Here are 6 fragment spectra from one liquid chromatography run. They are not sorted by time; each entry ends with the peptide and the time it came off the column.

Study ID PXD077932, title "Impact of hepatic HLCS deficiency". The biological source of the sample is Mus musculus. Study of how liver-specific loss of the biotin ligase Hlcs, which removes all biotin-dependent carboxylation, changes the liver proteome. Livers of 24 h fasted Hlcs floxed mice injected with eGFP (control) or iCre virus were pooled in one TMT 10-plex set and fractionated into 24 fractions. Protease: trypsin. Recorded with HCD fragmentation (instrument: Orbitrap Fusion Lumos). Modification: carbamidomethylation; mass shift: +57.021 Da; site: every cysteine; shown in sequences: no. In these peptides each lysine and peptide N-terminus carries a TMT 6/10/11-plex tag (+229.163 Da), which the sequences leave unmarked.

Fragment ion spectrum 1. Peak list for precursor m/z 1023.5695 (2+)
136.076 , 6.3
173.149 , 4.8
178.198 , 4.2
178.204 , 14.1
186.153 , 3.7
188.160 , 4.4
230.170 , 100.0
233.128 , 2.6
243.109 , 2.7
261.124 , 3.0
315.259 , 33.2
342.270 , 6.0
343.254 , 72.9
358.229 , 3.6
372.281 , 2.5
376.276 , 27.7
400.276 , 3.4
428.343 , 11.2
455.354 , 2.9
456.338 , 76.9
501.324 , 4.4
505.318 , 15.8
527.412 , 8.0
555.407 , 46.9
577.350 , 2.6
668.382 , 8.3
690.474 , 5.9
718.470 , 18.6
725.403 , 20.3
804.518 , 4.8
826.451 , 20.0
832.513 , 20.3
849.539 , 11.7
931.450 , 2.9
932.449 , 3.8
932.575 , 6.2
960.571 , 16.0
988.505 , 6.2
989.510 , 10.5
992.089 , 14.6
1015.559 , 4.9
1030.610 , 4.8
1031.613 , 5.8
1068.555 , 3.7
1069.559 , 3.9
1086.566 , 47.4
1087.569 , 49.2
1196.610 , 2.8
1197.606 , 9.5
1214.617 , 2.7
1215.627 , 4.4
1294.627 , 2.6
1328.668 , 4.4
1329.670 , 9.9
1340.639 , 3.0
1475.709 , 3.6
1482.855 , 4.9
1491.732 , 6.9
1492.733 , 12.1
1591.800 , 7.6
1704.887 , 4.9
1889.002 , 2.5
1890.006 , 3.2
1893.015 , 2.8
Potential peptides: {"IIVYNQPYTGYEK": "secure, 99%"}
Annotation:
136.076 , 6.3 <imm Y>
173.149 , 4.8 <unassigned>
178.198 , 4.2 <unassigned>
178.204 , 14.1 <unassigned>
186.153 , 3.7 <unassigned>
188.160 , 4.4 <unassigned>
230.170 , 100.0 <cleaved tag>
233.128 , 2.6 <internal-PY-CO>
243.109 , 2.7 <internal-NQ>
261.124 , 3.0 <internal-PY>
315.259 , 33.2 <a1+>
342.270 , 6.0 <unassigned>
343.254 , 72.9 <b1+>
358.229 , 3.6 <unassigned>
372.281 , 2.5 <unassigned>
376.276 , 27.7 <y1+>
400.276 , 3.4 <unassigned>
428.343 , 11.2 <a2+>
455.354 , 2.9 <unassigned>
456.338 , 76.9 <b2+>
501.324 , 4.4 <unassigned>
505.318 , 15.8 <y2+>
527.412 , 8.0 <a3+>
555.407 , 46.9 <b3+>
577.350 , 2.6 <unassigned>
668.382 , 8.3 <y3+>
690.474 , 5.9 <a4+>
718.470 , 18.6 <b4+>
725.403 , 20.3 <y4+>
804.518 , 4.8 <a5+>
826.451 , 20.0 <y5+>
832.513 , 20.3 <b5+>
849.539 , 11.7 <unassigned>
931.450 , 2.9 <unassigned>
932.449 , 3.8 <unassigned>
932.575 , 6.2 <a6+>
960.571 , 16.0 <b6+>
988.505 , 6.2 <unassigned>
989.510 , 10.5 <y6+>
992.089 , 14.6 <unassigned>
1015.559 , 4.9 <unassigned>
1030.610 , 4.8 <unassigned>
1031.613 , 5.8 <unassigned>
1068.555 , 3.7 <y7-H2O+>
1069.559 , 3.9 <y7-H2O+ isotope>
1086.566 , 47.4 <y7+>
1087.569 , 49.2 <y7+ isotope>
1196.610 , 2.8 <y8-H2O+>
1197.606 , 9.5 <y8-NH3+>
1214.617 , 2.7 <y8+>
1215.627 , 4.4 <unassigned>
1294.627 , 2.6 <unassigned>
1328.668 , 4.4 <y9+>
1329.670 , 9.9 <unassigned>
1340.639 , 3.0 <unassigned>
1475.709 , 3.6 <unassigned>
1482.855 , 4.9 <unassigned>
1491.732 , 6.9 <y10+>
1492.733 , 12.1 <y10+ isotope>
1591.800 , 7.6 <unassigned>
1704.887 , 4.9 <unassigned>
1889.002 , 2.5 <unassigned>
1890.006 , 3.2 <unassigned>
1893.015 , 2.8 <unassigned>
RT (min): 59.4

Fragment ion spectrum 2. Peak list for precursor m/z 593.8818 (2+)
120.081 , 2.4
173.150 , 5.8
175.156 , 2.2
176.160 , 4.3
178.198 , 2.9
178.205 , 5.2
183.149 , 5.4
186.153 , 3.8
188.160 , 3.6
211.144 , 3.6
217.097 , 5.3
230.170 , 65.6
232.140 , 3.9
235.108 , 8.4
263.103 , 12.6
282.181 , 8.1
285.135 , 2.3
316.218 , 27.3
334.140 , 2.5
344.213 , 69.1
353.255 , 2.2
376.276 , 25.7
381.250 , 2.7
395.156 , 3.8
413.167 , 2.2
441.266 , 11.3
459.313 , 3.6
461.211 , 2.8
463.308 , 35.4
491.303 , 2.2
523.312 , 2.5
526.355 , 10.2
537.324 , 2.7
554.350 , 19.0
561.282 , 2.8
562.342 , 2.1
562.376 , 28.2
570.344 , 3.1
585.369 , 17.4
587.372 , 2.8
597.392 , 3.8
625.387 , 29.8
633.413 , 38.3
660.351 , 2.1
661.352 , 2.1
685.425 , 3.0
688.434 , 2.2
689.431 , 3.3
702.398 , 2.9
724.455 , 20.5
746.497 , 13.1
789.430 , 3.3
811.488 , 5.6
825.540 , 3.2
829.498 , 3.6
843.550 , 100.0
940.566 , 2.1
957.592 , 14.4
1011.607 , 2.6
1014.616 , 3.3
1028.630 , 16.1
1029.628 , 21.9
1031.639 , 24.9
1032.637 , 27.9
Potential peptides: {"NPLAVSK": "secure, 99%"}
Annotation:
120.081 , 2.4 <unassigned>
173.150 , 5.8 <unassigned>
175.156 , 2.2 <unassigned>
176.160 , 4.3 <unassigned>
178.198 , 2.9 <unassigned>
178.205 , 5.2 <unassigned>
183.149 , 5.4 <internal-PL-CO>
186.153 , 3.8 <unassigned>
188.160 , 3.6 <unassigned>
211.144 , 3.6 <internal-PL>
217.097 , 5.3 <unassigned>
230.170 , 65.6 <cleaved tag>
232.140 , 3.9 <unassigned>
235.108 , 8.4 <unassigned>
263.103 , 12.6 <unassigned>
282.181 , 8.1 <internal-PLA>
285.135 , 2.3 <unassigned>
316.218 , 27.3 <a1+>
334.140 , 2.5 <unassigned>
344.213 , 69.1 <b1+>
353.255 , 2.2 <unassigned>
376.276 , 25.7 <y1+>
381.250 , 2.7 <internal-PLAV>
395.156 , 3.8 <unassigned>
413.167 , 2.2 <unassigned>
441.266 , 11.3 <b2+>
459.313 , 3.6 <unassigned>
461.211 , 2.8 <unassigned>
463.308 , 35.4 <y2+>
491.303 , 2.2 <unassigned>
523.312 , 2.5 <unassigned>
526.355 , 10.2 <a3+>
537.324 , 2.7 <b3-NH3+>
554.350 , 19.0 <b3+>
561.282 , 2.8 <unassigned>
562.342 , 2.1 <unassigned>
562.376 , 28.2 <y3+>
570.344 , 3.1 <unassigned>
585.369 , 17.4 <p-NH3++>
587.372 , 2.8 <unassigned>
597.392 , 3.8 <a4+>
625.387 , 29.8 <b4+>
633.413 , 38.3 <y4+>
660.351 , 2.1 <unassigned>
661.352 , 2.1 <unassigned>
685.425 , 3.0 <unassigned>
688.434 , 2.2 <unassigned>
689.431 , 3.3 <unassigned>
702.398 , 2.9 <unassigned>
724.455 , 20.5 <b5+>
746.497 , 13.1 <y5+>
789.430 , 3.3 <unassigned>
811.488 , 5.6 <b6+>
825.540 , 3.2 <y6-H2O+>
829.498 , 3.6 <unassigned>
843.550 , 100.0 <y6+>
940.566 , 2.1 <unassigned>
957.592 , 14.4 <unassigned>
1011.607 , 2.6 <unassigned>
1014.616 , 3.3 <unassigned>
1028.630 , 16.1 <unassigned>
1029.628 , 21.9 <unassigned>
1031.639 , 24.9 <unassigned>
1032.637 , 27.9 <unassigned>
RT (min): 44.8

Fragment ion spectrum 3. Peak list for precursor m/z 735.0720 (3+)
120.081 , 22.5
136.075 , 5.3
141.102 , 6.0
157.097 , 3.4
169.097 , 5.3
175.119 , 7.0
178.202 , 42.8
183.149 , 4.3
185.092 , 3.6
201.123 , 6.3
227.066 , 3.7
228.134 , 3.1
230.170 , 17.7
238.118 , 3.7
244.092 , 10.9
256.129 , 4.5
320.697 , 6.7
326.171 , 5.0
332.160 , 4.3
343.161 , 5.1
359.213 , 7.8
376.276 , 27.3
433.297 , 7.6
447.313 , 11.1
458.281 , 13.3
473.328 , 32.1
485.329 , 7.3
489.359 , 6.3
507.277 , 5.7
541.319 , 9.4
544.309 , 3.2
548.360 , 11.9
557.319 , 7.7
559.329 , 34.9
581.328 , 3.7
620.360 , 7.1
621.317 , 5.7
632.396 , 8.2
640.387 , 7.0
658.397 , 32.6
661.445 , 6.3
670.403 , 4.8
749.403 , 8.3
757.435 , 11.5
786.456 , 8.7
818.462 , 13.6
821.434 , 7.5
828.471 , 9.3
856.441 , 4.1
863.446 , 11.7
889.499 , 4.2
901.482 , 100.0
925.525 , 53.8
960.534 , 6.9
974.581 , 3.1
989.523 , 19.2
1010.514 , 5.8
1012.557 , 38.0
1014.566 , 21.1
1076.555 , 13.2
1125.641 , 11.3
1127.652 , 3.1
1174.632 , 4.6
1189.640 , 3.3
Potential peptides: {"EVTVQDLLSPASIWLM[Oxidation]R": "secure, 99%"}
Annotation:
120.081 , 22.5 <unassigned>
136.075 , 5.3 <unassigned>
141.102 , 6.0 <unassigned>
157.097 , 3.4 <unassigned>
169.097 , 5.3 <unassigned>
175.119 , 7.0 <y1+>
178.202 , 42.8 <unassigned>
183.149 , 4.3 <unassigned>
185.092 , 3.6 <unassigned>
201.123 , 6.3 <unassigned>
227.066 , 3.7 <unassigned>
228.134 , 3.1 <unassigned>
230.170 , 17.7 <cleaved tag>
238.118 , 3.7 <internal-SPA-H2O>
244.092 , 10.9 <unassigned>
256.129 , 4.5 <internal-SPA>
320.697 , 6.7 <unassigned>
326.171 , 5.0 <unassigned>
332.160 , 4.3 <unassigned>
343.161 , 5.1 <internal-VQD>
359.213 , 7.8 <b1+>
376.276 , 27.3 <unassigned>
433.297 , 7.6 <unassigned>
447.313 , 11.1 <unassigned>
458.281 , 13.3 <b2+>
473.328 , 32.1 <unassigned>
485.329 , 7.3 <unassigned>
489.359 , 6.3 <unassigned>
507.277 , 5.7 <unassigned>
541.319 , 9.4 <b3-H2O+>
544.309 , 3.2 <unassigned>
548.360 , 11.9 <unassigned>
557.319 , 7.7 <y4-CH4SO+>
559.329 , 34.9 <b3+>
581.328 , 3.7 <unassigned>
620.360 , 7.1 <unassigned>
621.317 , 5.7 <y4+>
632.396 , 8.2 <unassigned>
640.387 , 7.0 <b4-H2O+>
658.397 , 32.6 <b4+>
661.445 , 6.3 <unassigned>
670.403 , 4.8 <y5-CH4SO+>
749.403 , 8.3 <unassigned>
757.435 , 11.5 <y6-CH4SO+>
786.456 , 8.7 <b5+>
818.462 , 13.6 <unassigned>
821.434 , 7.5 <y6+>
828.471 , 9.3 <y7-CH4SO+>
856.441 , 4.1 <unassigned>
863.446 , 11.7 <unassigned>
889.499 , 4.2 <unassigned>
901.482 , 100.0 <b6+>
925.525 , 53.8 <y8-CH4SO+>
960.534 , 6.9 <unassigned>
974.581 , 3.1 <unassigned>
989.523 , 19.2 <y8+>
1010.514 , 5.8 <unassigned>
1012.557 , 38.0 <y9-CH4SO+>
1014.566 , 21.1 <b7+>
1076.555 , 13.2 <y9+>
1125.641 , 11.3 <y10-CH4SO+>
1127.652 , 3.1 <b8+>
1174.632 , 4.6 <unassigned>
1189.640 , 3.3 <y10+>
RT (min): 79.1

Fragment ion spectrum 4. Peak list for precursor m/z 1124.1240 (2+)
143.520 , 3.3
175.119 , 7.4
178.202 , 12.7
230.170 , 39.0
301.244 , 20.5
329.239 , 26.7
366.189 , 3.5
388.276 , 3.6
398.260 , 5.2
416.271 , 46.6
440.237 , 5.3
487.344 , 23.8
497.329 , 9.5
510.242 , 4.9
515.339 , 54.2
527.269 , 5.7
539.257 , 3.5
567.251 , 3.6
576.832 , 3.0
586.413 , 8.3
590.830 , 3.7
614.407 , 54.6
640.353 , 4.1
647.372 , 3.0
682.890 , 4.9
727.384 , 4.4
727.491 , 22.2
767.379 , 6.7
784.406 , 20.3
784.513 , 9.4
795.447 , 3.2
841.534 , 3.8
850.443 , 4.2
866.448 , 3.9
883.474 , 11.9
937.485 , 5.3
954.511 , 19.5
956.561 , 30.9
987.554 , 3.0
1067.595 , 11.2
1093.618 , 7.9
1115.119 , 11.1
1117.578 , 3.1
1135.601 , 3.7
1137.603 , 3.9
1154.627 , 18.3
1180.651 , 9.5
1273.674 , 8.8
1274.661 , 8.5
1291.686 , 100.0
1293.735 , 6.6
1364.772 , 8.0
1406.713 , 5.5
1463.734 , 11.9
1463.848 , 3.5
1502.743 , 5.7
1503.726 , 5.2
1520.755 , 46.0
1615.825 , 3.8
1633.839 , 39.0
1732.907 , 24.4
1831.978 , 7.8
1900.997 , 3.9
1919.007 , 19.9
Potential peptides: {"VSVVLGGDHSLAVGSISGHAR": "secure, 99%"}
Annotation:
143.520 , 3.3 <unassigned>
175.119 , 7.4 <y1+>
178.202 , 12.7 <unassigned>
230.170 , 39.0 <cleaved tag>
301.244 , 20.5 <a1+>
329.239 , 26.7 <b1+>
366.189 , 3.5 <y3-NH3+>
388.276 , 3.6 <a2+>
398.260 , 5.2 <b2-H2O+>
416.271 , 46.6 <b2+>
440.237 , 5.3 <y4+>
487.344 , 23.8 <a3+>
497.329 , 9.5 <b3-H2O+>
510.242 , 4.9 <y5-NH3+>
515.339 , 54.2 <b3+>
527.269 , 5.7 <y5+>
539.257 , 3.5 <unassigned>
567.251 , 3.6 <unassigned>
576.832 , 3.0 <unassigned>
586.413 , 8.3 <a4+>
590.830 , 3.7 <b10++>
614.407 , 54.6 <b4+>
640.353 , 4.1 <y6+>
647.372 , 3.0 <b11++>
682.890 , 4.9 <b12++>
727.384 , 4.4 <y7+>
727.491 , 22.2 <b5+>
767.379 , 6.7 <y8-NH3+>
784.406 , 20.3 <y8+>
784.513 , 9.4 <b6+>
795.447 , 3.2 <b15-H2O++>
841.534 , 3.8 <b7+>
850.443 , 4.2 <unassigned>
866.448 , 3.9 <y9-NH3+>
883.474 , 11.9 <y9+>
937.485 , 5.3 <y10-NH3+>
954.511 , 19.5 <y10+>
956.561 , 30.9 <b8+>
987.554 , 3.0 <unassigned>
1067.595 , 11.2 <y11+>
1093.618 , 7.9 <b9+>
1115.119 , 11.1 <p-H2O++>
1117.578 , 3.1 <unassigned>
1135.601 , 3.7 <unassigned>
1137.603 , 3.9 <y12-NH3+>
1154.627 , 18.3 <y12+>
1180.651 , 9.5 <b10+>
1273.674 , 8.8 <y13-H2O+>
1274.661 , 8.5 <y13-NH3+>
1291.686 , 100.0 <y13+>
1293.735 , 6.6 <b11+>
1364.772 , 8.0 <b12+>
1406.713 , 5.5 <y14+>
1463.734 , 11.9 <y15+>
1463.848 , 3.5 <b13+>
1502.743 , 5.7 <y16-H2O+>
1503.726 , 5.2 <y16-NH3+>
1520.755 , 46.0 <y16+>
1615.825 , 3.8 <y17-H2O+>
1633.839 , 39.0 <y17+>
1732.907 , 24.4 <y18+>
1831.978 , 7.8 <y19+>
1900.997 , 3.9 <y20-H2O+>
1919.007 , 19.9 <y20+>
RT (min): 55.5

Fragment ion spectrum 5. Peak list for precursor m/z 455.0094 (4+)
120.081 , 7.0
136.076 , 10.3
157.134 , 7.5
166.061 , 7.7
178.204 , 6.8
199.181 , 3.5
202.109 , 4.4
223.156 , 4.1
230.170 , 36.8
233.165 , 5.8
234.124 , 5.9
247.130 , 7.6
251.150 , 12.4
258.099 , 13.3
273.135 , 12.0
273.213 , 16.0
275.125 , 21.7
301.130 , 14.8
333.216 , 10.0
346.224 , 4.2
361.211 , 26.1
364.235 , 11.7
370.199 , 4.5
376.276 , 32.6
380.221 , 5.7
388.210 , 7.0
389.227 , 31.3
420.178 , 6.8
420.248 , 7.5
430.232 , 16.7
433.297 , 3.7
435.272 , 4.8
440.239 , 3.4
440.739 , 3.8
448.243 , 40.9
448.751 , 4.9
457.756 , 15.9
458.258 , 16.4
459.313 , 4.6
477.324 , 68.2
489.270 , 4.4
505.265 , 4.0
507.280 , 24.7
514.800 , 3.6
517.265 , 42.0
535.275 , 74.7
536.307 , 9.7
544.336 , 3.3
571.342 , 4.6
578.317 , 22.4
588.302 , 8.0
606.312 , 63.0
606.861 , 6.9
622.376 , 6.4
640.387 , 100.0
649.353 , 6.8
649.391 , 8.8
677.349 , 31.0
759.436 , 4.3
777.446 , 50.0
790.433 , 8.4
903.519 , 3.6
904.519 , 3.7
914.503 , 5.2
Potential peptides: {"MSSAALIHHYTK": "secure, 99%"}
Annotation:
120.081 , 7.0 <unassigned>
136.076 , 10.3 <imm Y>
157.134 , 7.5 <unassigned>
166.061 , 7.7 <unassigned>
178.204 , 6.8 <unassigned>
199.181 , 3.5 <unassigned>
202.109 , 4.4 <unassigned>
223.156 , 4.1 <internal-IH-CO>
230.170 , 36.8 <cleaved tag>
233.165 , 5.8 <unassigned>
234.124 , 5.9 <unassigned>
247.130 , 7.6 <internal-HH-CO>
251.150 , 12.4 <internal-IH>
258.099 , 13.3 <unassigned>
273.135 , 12.0 <internal-HY-CO>
273.213 , 16.0 <unassigned>
275.125 , 21.7 <internal-HH>
301.130 , 14.8 <internal-HY>
333.216 , 10.0 <a1+>
346.224 , 4.2 <unassigned>
361.211 , 26.1 <b1+>
364.235 , 11.7 <internal-LIH>
370.199 , 4.5 <unassigned>
376.276 , 32.6 <y1+>
380.221 , 5.7 <y4-H2O++>
388.210 , 7.0 <internal-IHH>
389.227 , 31.3 <y4++>
420.178 , 6.8 <unassigned>
420.248 , 7.5 <a2+>
430.232 , 16.7 <b2-H2O+>
433.297 , 3.7 <unassigned>
435.272 , 4.8 <internal-ALIH>
440.239 , 3.4 <unassigned>
440.739 , 3.8 <unassigned>
448.243 , 40.9 <b2+>
448.751 , 4.9 <y5-H2O++>
457.756 , 15.9 <y5++>
458.258 , 16.4 <y5++ isotope>
459.313 , 4.6 <y2-H2O+>
477.324 , 68.2 <y2+>
489.270 , 4.4 <unassigned>
505.265 , 4.0 <unassigned>
507.280 , 24.7 <a3+>
514.800 , 3.6 <unassigned>
517.265 , 42.0 <b3-H2O+>
535.275 , 74.7 <b3+>
536.307 , 9.7 <unassigned>
544.336 , 3.3 <unassigned>
571.342 , 4.6 <unassigned>
578.317 , 22.4 <a4+>
588.302 , 8.0 <b4-H2O+>
606.312 , 63.0 <b4+>
606.861 , 6.9 <unassigned>
622.376 , 6.4 <y3-H2O+>
640.387 , 100.0 <y3+>
649.353 , 6.8 <a5+>
649.391 , 8.8 <unassigned>
677.349 , 31.0 <b5+>
759.436 , 4.3 <y4-H2O+>
777.446 , 50.0 <y4+>
790.433 , 8.4 <b6+>
903.519 , 3.6 <b7+>
904.519 , 3.7 <b7+ isotope>
914.503 , 5.2 <y5+>
RT (min): 46.2

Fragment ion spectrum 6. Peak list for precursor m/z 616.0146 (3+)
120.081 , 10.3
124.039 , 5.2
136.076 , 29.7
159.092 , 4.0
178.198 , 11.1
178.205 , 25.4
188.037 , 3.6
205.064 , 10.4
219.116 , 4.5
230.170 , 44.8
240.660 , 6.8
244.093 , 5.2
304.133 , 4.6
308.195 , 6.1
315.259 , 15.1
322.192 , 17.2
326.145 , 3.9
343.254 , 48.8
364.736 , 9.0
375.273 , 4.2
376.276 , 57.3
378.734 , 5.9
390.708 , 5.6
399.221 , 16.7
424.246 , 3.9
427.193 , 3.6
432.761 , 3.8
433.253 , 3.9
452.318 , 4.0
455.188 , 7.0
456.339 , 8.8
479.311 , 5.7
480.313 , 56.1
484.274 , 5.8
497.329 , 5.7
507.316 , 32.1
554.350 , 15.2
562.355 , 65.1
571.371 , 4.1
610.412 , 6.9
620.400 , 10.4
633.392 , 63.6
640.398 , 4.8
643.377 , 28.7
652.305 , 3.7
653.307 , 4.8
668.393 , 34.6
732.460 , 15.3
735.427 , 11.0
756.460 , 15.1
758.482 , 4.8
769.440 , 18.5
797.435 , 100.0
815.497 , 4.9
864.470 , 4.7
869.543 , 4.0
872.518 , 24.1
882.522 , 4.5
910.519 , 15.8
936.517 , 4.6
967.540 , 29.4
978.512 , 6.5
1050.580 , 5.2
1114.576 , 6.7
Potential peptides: {"LPGGNEIGM[Oxidation]VAWK": "secure, 99%"}
Annotation:
120.081 , 10.3 <unassigned>
124.039 , 5.2 <unassigned>
136.076 , 29.7 <unassigned>
159.092 , 4.0 <imm W>
178.198 , 11.1 <unassigned>
178.205 , 25.4 <unassigned>
188.037 , 3.6 <unassigned>
205.064 , 10.4 <internal-GM[Oxidation]>
219.116 , 4.5 <unassigned>
230.170 , 44.8 <cleaved tag>
240.660 , 6.8 <unassigned>
244.093 , 5.2 <internal-NE>
304.133 , 4.6 <internal-GM[Oxidation]V>
308.195 , 6.1 <unassigned>
315.259 , 15.1 <a1+>
322.192 , 17.2 <unassigned>
326.145 , 3.9 <internal-PGGN>
343.254 , 48.8 <b1+>
364.736 , 9.0 <unassigned>
375.273 , 4.2 <unassigned>
376.276 , 57.3 <y1+>
378.734 , 5.9 <unassigned>
390.708 , 5.6 <unassigned>
399.221 , 16.7 <unassigned>
424.246 , 3.9 <unassigned>
427.193 , 3.6 <unassigned>
432.761 , 3.8 <unassigned>
433.253 , 3.9 <unassigned>
452.318 , 4.0 <unassigned>
455.188 , 7.0 <internal-PGGNE>
456.339 , 8.8 <unassigned>
479.311 , 5.7 <unassigned>
480.313 , 56.1 <unassigned>
484.274 , 5.8 <unassigned>
497.329 , 5.7 <b3+>
507.316 , 32.1 <unassigned>
554.350 , 15.2 <b4+>
562.355 , 65.1 <y2+>
571.371 , 4.1 <unassigned>
610.412 , 6.9 <unassigned>
620.400 , 10.4 <unassigned>
633.392 , 63.6 <y3+>
640.398 , 4.8 <a5+>
643.377 , 28.7 <unassigned>
652.305 , 3.7 <unassigned>
653.307 , 4.8 <unassigned>
668.393 , 34.6 <b5+>
732.460 , 15.3 <y4+>
735.427 , 11.0 <unassigned>
756.460 , 15.1 <unassigned>
758.482 , 4.8 <unassigned>
769.440 , 18.5 <a6+>
797.435 , 100.0 <b6+>
815.497 , 4.9 <y5-CH4SO+>
864.470 , 4.7 <unassigned>
869.543 , 4.0 <unassigned>
872.518 , 24.1 <y6-CH4SO+>
882.522 , 4.5 <a7+>
910.519 , 15.8 <b7+>
936.517 , 4.6 <y6+>
967.540 , 29.4 <b8+>
978.512 , 6.5 <unassigned>
1050.580 , 5.2 <b9-CH4SO+>
1114.576 , 6.7 <b9+>
Probable second peptide in the scan: IHYLLNEDIMK (3+), giving 480.313 b2+, 507.316 y2+, 620.400 y3+, 643.377 b3+, 735.427 y4+, 756.460 b4+, 864.470 y5+, 869.543 b5+, 978.512 y6+
RT (min): 62.3